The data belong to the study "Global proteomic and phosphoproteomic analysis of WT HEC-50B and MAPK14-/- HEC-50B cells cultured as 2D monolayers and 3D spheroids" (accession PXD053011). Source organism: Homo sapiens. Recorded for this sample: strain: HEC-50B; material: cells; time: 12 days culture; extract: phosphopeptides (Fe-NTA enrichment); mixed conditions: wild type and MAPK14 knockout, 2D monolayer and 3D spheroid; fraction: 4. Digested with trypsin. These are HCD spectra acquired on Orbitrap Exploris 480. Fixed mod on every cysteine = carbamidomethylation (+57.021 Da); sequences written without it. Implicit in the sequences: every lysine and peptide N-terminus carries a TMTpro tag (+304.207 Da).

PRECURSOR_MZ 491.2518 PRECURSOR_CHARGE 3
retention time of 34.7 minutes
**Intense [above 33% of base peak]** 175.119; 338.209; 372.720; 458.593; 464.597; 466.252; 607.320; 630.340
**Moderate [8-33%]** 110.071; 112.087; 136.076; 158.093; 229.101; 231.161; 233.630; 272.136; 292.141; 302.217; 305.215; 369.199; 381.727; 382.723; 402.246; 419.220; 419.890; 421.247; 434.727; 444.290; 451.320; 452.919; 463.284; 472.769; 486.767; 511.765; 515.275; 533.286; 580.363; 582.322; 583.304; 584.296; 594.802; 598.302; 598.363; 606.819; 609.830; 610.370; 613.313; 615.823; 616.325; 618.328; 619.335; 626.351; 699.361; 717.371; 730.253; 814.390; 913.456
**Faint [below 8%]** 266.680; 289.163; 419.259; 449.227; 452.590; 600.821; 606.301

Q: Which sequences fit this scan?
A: RVDS[+79.9663]PMLNR, probability 99%

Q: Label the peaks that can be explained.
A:
y5	630.340
b3++	338.209
b4-H3PO4++	372.720
precursor-H3PO4+++	458.593
y1	175.119
y6-H3PO4	699.361
R-NH3 immonium	112.087
y4	533.286
y7-H3PO4	814.390
y8-H3PO4	913.456
y2-NH3	272.136
whole tag	305.215
y3	402.246
b1++	231.161
b6-H3PO4++	486.767
b5-H3PO4++	421.247
y1-NH3	158.093
y5-NH3	613.313
internal PM	229.101
y4-H2O	515.275
y2	289.163

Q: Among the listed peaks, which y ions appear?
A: y1, y2, y3, y4 and y5.

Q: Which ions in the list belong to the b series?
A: b1 and b3.